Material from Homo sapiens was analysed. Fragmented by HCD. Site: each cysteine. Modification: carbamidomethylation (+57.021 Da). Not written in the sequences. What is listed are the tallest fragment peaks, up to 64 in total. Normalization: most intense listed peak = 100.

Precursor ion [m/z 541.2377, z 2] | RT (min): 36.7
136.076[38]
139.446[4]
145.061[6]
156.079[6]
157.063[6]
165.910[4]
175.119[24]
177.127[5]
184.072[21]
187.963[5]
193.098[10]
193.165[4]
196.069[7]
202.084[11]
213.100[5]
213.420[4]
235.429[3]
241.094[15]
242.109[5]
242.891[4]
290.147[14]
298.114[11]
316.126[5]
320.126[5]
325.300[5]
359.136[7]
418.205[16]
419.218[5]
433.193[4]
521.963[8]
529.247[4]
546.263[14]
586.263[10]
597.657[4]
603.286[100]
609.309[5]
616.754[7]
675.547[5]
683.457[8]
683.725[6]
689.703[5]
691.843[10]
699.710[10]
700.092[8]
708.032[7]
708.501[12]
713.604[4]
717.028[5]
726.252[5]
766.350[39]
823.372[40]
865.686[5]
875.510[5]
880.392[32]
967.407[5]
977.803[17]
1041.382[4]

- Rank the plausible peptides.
  GGSGGYGQQDR
Reliability: 0.99

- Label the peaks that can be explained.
  175.119 = y1+, 290.147 = y2+, 418.205 = y3+, 546.263 = y4+, 603.286 = y5+, 766.350 = y6+, 823.372 = y7+, 880.392 = y8+, 202.084 = b3+, 316.126 = b5+, 586.263 = y5-NH3+, 184.072 = b3-H2O+, 241.094 = b4-H2O+, 298.114 = b5-H2O+, 145.061 = GS internal, 136.076 = imm Y

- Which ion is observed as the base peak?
  That peak, m/z 603.286, is y5+: the last 5 residues (GQQDR), charge 1+.